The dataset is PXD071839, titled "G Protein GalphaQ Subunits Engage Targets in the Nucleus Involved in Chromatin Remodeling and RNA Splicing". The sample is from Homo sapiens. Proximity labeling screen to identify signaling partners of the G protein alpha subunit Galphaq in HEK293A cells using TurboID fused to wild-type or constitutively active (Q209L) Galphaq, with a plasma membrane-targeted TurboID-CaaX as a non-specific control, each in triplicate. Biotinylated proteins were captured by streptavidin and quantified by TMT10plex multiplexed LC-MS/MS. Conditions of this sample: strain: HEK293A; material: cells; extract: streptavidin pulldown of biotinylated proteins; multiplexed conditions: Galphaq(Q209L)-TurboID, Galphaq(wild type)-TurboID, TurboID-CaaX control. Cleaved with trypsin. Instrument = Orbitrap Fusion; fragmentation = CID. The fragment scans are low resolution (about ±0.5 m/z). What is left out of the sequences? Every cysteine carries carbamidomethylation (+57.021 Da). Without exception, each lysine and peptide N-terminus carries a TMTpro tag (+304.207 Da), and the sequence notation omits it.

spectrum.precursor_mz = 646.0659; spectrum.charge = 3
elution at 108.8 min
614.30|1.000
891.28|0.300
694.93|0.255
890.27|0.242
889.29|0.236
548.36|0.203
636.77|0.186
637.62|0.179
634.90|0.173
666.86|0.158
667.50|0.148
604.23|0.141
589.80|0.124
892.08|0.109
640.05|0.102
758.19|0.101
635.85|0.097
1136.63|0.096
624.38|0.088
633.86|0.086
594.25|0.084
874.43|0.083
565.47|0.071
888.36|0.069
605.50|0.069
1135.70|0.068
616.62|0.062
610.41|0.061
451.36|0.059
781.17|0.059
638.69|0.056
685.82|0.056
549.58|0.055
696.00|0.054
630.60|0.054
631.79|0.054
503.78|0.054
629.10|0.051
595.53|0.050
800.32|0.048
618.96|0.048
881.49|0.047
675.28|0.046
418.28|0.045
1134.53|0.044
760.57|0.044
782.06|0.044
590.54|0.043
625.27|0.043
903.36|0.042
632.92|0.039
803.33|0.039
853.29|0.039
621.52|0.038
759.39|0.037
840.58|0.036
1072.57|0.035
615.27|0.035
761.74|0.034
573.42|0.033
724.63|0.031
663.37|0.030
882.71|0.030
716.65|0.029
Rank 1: ALDAAKPLPIYR - 0.99
PTMs: only the fixed ones; Theoretical neutral mass: 1935.1803 Da; Precursor error: -2.3 ppm; Backbone bonds with an ion: 5 of 11; Protein: Enhancer of polycomb homolog 2 (EPC2, Q52LR7); Protein positions: 10-21; Observed mass: 1935.176 Da; Order not shown by the fragments: A1-D3, A5-K6, P7-L8, P9-Y11
Fragment assignments: y4 548.36, y6 +PL 758.19, y9^2 +AAK 666.86, b3 +ALD 604.23, b4 +A 675.28, b6^2 +AK 589.80, b8^2 +PL 694.93, b11^2 +PIY 881.49, precursor-18^3 640.05